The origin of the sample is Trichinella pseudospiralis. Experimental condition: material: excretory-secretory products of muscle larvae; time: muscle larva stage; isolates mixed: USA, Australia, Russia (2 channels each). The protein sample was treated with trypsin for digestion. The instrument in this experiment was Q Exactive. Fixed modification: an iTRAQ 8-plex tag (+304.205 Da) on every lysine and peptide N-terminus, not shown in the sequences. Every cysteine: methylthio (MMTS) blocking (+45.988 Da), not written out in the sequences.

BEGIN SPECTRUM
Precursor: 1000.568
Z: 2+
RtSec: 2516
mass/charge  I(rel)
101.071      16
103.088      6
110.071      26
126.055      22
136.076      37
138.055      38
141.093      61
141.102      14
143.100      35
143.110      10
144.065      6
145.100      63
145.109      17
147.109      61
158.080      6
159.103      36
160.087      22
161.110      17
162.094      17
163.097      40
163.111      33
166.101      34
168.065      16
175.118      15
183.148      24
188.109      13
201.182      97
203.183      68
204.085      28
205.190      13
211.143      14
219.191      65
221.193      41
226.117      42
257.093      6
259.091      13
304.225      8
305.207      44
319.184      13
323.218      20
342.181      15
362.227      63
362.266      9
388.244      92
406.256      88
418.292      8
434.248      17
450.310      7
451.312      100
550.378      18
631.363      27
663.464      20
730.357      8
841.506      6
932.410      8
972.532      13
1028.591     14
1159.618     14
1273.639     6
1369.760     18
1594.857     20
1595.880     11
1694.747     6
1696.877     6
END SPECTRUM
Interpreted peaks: [(101.071, "immonium Q"), (136.076, "immonium Y"), (305.207, "intact tag"), (342.181, "internal PIM"), (406.256, "b1"), (451.312, "y1"), (550.378, "y2"), (631.363, "b3"), (663.464, "y3"), (841.506, "b5"), (972.532, "b6"), (1028.591, "y6"), (1159.618, "y7"), (1369.760, "y9"), (1594.857, "y11")]
Proposed peptides:
1. TPQPIMYSDLVK (prob. 0.99)
PTMs: only the fixed ones
Molecular formula: C77[13C]14H150N20[15N]2O25S
Monoisotopic mass: 1999.1274 Da
Intensity explained: 26%
Bonds covered: 7 of 11
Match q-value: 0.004